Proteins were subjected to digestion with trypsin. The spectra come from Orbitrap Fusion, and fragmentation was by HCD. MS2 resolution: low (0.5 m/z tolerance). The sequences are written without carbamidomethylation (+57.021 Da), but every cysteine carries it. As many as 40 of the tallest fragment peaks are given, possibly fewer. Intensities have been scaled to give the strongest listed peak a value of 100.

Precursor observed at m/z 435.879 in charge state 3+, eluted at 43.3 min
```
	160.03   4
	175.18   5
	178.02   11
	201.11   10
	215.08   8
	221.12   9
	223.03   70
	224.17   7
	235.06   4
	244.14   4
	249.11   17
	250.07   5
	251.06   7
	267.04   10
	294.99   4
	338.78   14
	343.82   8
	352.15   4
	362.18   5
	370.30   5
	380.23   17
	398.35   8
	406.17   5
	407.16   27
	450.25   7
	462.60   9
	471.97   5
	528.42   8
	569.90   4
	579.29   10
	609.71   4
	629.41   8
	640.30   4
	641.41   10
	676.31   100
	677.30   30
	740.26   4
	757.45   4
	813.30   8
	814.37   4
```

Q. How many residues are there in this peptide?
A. 10 residues in total.

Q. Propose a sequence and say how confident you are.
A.
#1 SYLEHPEFQR, high, 99%

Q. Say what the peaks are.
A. {"175.18": "y1", "223.03": "a2", "251.06": "b2", "338.78": "y5^2", "407.16": "y6^2 or y9^3", "450.25": "y3", "528.42": "y8^2", "579.29": "y4", "609.71": "y9^2", "676.31": "y5", "677.30": "y5 M+1", "813.30": "y6", "814.37": "y6 M+1"}

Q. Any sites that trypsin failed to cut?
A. Zero.

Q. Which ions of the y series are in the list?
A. y1, y3, y4, y5, y6, y8 and y9.